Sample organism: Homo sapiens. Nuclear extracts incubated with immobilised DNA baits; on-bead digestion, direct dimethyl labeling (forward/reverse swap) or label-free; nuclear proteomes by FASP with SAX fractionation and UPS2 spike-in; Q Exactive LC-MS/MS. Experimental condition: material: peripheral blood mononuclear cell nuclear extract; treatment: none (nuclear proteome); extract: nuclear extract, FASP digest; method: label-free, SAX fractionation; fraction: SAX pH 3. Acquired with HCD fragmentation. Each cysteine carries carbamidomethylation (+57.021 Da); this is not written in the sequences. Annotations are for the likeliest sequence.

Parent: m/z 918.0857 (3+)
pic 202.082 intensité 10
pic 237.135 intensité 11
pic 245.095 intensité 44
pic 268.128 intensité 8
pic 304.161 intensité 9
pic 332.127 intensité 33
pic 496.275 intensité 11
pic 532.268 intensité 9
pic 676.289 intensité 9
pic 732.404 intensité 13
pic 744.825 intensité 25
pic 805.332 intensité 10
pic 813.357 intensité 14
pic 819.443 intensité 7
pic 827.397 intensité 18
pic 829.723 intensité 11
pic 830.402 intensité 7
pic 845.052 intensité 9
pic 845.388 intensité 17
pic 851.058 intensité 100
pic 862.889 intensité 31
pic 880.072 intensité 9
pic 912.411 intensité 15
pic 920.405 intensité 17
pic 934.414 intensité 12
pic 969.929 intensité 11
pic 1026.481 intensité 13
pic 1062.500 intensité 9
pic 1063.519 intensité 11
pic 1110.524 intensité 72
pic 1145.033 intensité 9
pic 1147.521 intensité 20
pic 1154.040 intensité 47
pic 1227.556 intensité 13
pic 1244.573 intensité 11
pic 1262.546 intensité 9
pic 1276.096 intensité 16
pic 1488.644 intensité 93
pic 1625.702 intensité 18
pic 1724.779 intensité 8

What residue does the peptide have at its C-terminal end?
Arginine (R)

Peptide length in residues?
24 amino acid residues.

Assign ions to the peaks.
304.161 → y2 +ER
676.289 → y5 +ENE
805.332 → y6 +E
1147.521 → y9 +TQL
1262.546 → y10 +D
1488.644 → y12 +PE
744.825 → y12(2+)
1625.702 → y13 +H
813.357 → y13(2+)
1724.779 → y14 +V
862.889 → y14(2+)
920.405 → y15(2+) +D
969.929 → y16(2+) +V
1026.481 → y17(2+) +L
1110.524 → y19(2+) +PA
1154.040 → y20(2+) +S
1227.556 → y21(2+) +M(ox)
851.058 → y22(3+) +P
880.072 → y23(3+) +S
202.082 → b2 +NS
1145.033 → y20-H2O(2+)
912.411 → parent-NH3(3+)
237.135 → int. VH
245.095 → int. PM(ox)
332.127 → int. SPM(ox)
496.275 → int. PALVD

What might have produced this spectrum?
NSPM(ox)SPALVDVHPEDTQLEENEER
Posterior probability: 0.99